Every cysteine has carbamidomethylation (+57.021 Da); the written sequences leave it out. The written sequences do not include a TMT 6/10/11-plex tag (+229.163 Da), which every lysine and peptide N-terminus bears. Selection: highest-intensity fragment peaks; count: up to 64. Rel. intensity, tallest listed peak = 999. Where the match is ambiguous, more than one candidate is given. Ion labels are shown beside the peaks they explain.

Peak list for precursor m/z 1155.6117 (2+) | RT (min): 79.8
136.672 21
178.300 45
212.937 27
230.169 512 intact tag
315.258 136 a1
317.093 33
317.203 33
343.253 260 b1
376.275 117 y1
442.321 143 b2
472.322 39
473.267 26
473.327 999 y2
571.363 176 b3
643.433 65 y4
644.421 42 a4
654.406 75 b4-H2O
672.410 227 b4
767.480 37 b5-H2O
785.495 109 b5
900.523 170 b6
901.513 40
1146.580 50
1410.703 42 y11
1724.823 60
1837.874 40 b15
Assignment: IVETIN[Deamidated]SDSDSEFGIPK, 99%
Mods: deamidation on N6 | Formula: C96[13C]8H166N20[15N]2O36 | Calculated monoisotopic mass: 2309.2044 Da | Precursor error: +1.9 ppm | From protein: DNA topoisomerase 2-beta (Top2b, Q64511) | Protein positions: 1503-1519 | Organism: Mus musculus | Observed mass: 2309.209 Da | Stretches of unproven order: S7-F13, G14-I15

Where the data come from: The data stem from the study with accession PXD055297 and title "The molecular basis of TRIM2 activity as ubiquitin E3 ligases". Species listed for the study: Homo sapiens and Mus musculus. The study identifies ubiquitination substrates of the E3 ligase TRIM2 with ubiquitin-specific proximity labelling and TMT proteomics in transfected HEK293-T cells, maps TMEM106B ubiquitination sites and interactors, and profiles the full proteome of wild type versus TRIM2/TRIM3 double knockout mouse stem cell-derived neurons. Experimental condition: method: TMT isobaric labelling, high pH reversed-phase fractionation, nanoLC-MS/MS DDA; fraction: fraction 10. Digestion was done with trypsin. The experiment used HCD for fragmentation.